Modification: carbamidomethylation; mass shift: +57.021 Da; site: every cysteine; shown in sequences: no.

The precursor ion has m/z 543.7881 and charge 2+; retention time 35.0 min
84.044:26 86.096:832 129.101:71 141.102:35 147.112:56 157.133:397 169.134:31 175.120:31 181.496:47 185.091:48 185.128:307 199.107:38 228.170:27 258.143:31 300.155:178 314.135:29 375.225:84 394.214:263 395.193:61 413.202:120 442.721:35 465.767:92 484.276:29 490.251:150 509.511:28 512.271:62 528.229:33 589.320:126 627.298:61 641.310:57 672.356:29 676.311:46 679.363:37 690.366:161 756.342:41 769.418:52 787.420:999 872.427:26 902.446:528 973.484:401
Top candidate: IADPTVDVEK (99%)
Chemical formula: C47H79N11O18
Calculated mass: 1085.5605 Da
Backbone bonds with an ion: 8 of 9
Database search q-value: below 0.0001
Stretches of unproven order: V8-E9
What each peak is: 787.42 (y7) | 86.10 (immonium L/I) | 902.45 (y8) | 973.48 (y9) | 157.13 (a2) | 185.13 (b2) | 394.21 (y7++) | 300.16 (b3) | 690.37 (y6) | 490.25 (y4) | 589.32 (y5) | 413.20 (DPTV internal) | 375.23 (y3) | 129.10 (y1-H2O) | 512.27 (PTVDV internal) | 641.31 (PTVDVE internal) | 147.11 (y1) | 199.11 (PT internal) | 442.72 (y8-H2O++) | 258.14 (y2-H2O) | 672.36 (y6-H2O) | 314.14 (DPT internal) | 84.04 (immonium E-H2O)

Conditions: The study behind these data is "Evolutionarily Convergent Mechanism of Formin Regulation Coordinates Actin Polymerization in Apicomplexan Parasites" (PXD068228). Source organism: Toxoplasma gondii ME49. Conditions of this sample: strain: ME49; extract: in-gel tryptic digest. Proteins were proteolysed with trypsin. Spectra from Orbitrap Eclipse.